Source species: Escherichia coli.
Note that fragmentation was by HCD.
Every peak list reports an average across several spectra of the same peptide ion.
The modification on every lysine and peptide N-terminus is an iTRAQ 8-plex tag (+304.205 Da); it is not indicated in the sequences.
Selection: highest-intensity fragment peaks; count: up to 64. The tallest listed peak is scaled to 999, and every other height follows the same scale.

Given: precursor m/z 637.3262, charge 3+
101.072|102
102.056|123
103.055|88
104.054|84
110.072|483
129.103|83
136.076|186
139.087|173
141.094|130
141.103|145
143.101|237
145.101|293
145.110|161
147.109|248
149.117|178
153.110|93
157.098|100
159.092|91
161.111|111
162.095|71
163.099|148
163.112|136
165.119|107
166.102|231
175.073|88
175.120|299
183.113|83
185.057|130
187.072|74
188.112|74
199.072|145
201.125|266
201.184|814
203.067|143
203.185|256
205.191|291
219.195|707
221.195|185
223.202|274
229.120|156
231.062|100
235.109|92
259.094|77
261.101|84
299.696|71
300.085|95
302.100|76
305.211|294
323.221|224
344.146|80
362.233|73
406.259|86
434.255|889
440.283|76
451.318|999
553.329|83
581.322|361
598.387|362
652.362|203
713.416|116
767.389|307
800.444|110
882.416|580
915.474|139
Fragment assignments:
451.318: y_1
598.387: y_2
299.696: y_2++
713.416: y_3
800.444: y_4
915.474: y_5
434.255: b_1
581.322: b_2
652.362: b_3
767.389: b_4
882.416: b_5
406.259: a_1
553.329: a_2
302.100: internal ADN[Deamidated]
344.146: internal DN[Deamidated]L
102.056: imm E
305.211: cleaved tag
Suggested sequence: EFADN[Deamidated]LDSDFK, almost certain
Formula: C71[13C]14H128N18[15N]2O29 | Share of listed intensity explained: 36% | Order not shown by the fragments: none